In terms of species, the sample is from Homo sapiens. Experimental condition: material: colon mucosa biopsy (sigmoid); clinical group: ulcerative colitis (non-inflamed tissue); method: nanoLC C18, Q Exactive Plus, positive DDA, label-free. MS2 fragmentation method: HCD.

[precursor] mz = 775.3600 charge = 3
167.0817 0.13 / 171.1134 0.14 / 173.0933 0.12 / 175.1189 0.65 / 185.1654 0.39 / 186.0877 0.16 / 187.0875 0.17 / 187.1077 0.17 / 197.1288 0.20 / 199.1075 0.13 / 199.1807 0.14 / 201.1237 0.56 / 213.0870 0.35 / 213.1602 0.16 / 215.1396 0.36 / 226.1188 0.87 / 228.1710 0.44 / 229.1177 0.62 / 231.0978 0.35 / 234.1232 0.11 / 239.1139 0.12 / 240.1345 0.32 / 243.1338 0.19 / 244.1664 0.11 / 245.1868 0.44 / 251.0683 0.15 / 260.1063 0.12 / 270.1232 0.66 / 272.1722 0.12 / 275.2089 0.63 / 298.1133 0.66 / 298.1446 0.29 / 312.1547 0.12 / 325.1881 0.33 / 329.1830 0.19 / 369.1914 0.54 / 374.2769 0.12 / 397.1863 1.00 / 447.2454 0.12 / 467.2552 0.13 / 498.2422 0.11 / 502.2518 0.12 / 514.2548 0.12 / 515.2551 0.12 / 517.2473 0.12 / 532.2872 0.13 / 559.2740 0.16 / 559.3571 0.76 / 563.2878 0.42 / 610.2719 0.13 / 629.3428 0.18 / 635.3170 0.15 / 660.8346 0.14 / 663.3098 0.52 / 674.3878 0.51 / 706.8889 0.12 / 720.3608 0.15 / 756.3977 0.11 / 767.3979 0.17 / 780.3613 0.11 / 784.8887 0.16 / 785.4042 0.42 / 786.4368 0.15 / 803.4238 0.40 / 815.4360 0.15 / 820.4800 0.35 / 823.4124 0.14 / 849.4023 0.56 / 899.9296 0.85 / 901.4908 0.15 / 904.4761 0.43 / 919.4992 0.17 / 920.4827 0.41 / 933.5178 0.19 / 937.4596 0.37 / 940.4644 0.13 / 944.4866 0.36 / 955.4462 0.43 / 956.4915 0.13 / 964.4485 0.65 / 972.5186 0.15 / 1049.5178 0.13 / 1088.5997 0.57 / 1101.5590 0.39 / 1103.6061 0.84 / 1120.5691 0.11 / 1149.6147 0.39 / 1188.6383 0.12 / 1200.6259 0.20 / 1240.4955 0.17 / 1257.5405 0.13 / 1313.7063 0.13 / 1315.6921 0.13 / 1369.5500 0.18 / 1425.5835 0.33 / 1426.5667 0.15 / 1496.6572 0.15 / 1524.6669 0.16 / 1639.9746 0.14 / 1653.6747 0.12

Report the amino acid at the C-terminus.
That is lysine (K).

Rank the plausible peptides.
(-17.03)-QWVETEESREYTEDGQVKK
Confidence: very strong
Alternative assignments: none in contention

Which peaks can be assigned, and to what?
270.1232 = a2 | 275.2089 = y2 | 329.1830 = y6-NH3^2 | 369.1914 = a3 | 374.2769 = y3 | 397.1863 = b3 | 559.3571 = y5 | 674.3878 = y6 | 720.3608 = y12^2 | 784.8887 = y13^2 | 803.4238 = y7 | 849.4023 = y14^2 | 899.9296 = y15^2 | 904.4761 = y8 | 955.4462 = y16-H2O^2 | 964.4485 = y16^2 | 1049.5178 = y9-H2O | 1257.5405 = b10

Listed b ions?
b3 and b10.

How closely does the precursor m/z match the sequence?
The calculated m/z comes out at 775.3608, for an error of -1.0 ppm.

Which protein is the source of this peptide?
Transmembrane protein 43 (TMEM43, Q9BTV4), residues 123 to 141.

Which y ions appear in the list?
y2, y3, y5, y6, y7, y8, y12, y13, y14, y15 and y16.